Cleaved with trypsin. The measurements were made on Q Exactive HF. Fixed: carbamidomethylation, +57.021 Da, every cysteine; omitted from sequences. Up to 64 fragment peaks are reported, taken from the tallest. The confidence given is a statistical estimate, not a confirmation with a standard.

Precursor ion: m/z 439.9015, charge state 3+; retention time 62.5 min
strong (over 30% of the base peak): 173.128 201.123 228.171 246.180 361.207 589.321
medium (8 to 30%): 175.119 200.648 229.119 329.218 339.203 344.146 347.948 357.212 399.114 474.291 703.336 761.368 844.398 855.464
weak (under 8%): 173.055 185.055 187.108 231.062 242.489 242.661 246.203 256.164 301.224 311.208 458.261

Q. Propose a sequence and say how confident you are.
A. VKTVEGDDIDVK
Probability correct: 99%

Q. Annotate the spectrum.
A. 173.055 = GD internal, 173.128 = TV-CO internal, 201.123 = TV internal, 228.171 = b2, 229.119 = VE internal, 231.062 = DD internal, 246.180 = y2, 301.224 = a3, 311.208 = b3-H2O, 329.218 = b3, 344.146 = DDI internal, 361.207 = y3, 458.261 = KTVE internal, 474.291 = y4, 589.321 = y5, 761.368 = y7, 844.398 = b8

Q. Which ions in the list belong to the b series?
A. b2, b3 and b8.

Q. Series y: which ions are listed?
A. y2, y3, y4, y5 and y7.

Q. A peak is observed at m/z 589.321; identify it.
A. m/z 589.321 is due to y5, that is, the last 5 residues (DIDVK), charge 1+.